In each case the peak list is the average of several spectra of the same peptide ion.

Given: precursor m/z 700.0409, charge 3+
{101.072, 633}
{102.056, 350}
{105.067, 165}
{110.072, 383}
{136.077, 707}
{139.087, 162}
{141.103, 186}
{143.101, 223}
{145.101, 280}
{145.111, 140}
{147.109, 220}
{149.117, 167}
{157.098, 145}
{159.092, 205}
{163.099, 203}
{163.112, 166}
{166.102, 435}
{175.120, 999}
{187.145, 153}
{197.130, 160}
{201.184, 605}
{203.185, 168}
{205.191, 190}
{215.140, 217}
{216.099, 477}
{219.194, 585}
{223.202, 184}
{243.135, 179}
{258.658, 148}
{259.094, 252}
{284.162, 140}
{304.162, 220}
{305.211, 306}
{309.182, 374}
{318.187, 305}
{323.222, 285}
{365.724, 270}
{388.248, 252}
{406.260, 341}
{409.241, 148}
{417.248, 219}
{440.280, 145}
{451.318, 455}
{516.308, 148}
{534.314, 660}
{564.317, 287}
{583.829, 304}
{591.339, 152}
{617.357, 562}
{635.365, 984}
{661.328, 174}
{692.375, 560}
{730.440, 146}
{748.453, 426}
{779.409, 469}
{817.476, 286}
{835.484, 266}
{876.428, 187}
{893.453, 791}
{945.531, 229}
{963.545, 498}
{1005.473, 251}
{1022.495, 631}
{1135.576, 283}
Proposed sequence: [iTRAQ8plex]-TQTLSQLENSGAFIER - 0.90; [iTRAQ8plex]-TQTLSQLENSAGFIER - 0.05
The order of two neighbouring residues is in doubt.
Mods: an iTRAQ 8-plex tag on the N-terminus
Calculated mass: 2097.1009 Da
Explained intensity: 57%
From protein: Glycine dehydrogenase (decarboxylating) (gcvP, P33195)
Taxon: Escherichia coli
Order taken from the database: G11-A12
Peak annotations (top candidate): 101.072 imm. Q; 102.056 imm. E; 175.120 y1; 187.145 TL-CO internal; 197.130 TL-H2O internal; 215.140 TL internal; 216.099 SQ internal; 243.135 LE internal; 304.162 y2; 305.211 whole tag; 406.260 b1; 417.248 y3; 516.308 b2-H2O; 534.314 b2; 564.317 y4; 617.357 b3-H2O; 635.365 b3; 692.375 y6; 730.440 b4-H2O; 748.453 b4; 779.409 y7; 817.476 b5-H2O; 835.484 b5; 876.428 y8-NH3; 893.453 y8; 945.531 b6-H2O; 963.545 b6; 1005.473 y9-NH3; 1022.495 y9; 1135.576 y10

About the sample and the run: Sample species: Escherichia coli. Spectra were acquired by HCD fragmentation.